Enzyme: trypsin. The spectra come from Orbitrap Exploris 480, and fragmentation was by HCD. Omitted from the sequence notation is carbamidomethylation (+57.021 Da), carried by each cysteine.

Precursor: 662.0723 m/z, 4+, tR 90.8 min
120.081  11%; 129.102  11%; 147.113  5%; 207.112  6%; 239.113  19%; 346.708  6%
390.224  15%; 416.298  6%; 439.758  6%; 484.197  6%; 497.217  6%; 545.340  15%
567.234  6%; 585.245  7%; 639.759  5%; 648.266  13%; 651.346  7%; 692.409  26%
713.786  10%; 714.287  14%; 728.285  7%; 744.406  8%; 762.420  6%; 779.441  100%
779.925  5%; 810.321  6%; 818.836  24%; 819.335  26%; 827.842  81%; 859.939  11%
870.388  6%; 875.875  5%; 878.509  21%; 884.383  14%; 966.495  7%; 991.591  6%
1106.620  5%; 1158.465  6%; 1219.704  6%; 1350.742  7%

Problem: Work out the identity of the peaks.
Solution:
* 120.081 = F immonium
* 129.102 = y1-H2O
* 147.113 = y1
* 239.113 = b2
* 346.708 = y5++
* 390.224 = y6++
* 416.298 = y3
* 439.758 = y7++
* 484.197 = b4
* 497.217 = int. HMLD
* 545.340 = y4
* 567.234 = b5-H2O
* 585.245 = b5
* 648.266 = b11++
* 692.409 = y5
* 713.786 = b12++
* 714.287 = b6
* 744.406 = y12++
* 762.420 = y6-NH3
* 779.441 = y6
* 779.925 = y13++
* 810.321 = b7-H2O
* 818.836 = b14-H2O++
* 819.335 = b14-NH3++
* 827.842 = b14++
* 859.939 = y14++
* 875.875 = b15-NH3++
* 878.509 = y7
* 884.383 = b15++
* 966.495 = y16++
* 991.591 = y8
* 1106.620 = y9
* 1158.465 = b10
* 1219.704 = y10
* 1350.742 = y11

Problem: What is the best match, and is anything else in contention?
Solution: HTMNTENVCAHMLDIVSFERIK [99%]

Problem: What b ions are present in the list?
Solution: b2, b4, b5, b6, b10, b11, b12, b14 and b15.

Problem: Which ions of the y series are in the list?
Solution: y1, y3, y4, y5, y6, y7, y8, y9, y10, y11, y12, y13, y14 and y16.

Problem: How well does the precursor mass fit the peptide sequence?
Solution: m/z (calc) = 662.0713; error = +1.5 ppm.

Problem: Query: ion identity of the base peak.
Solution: m/z 779.441 represents y6, namely the last 6 residues (SFERIK), charge 1+.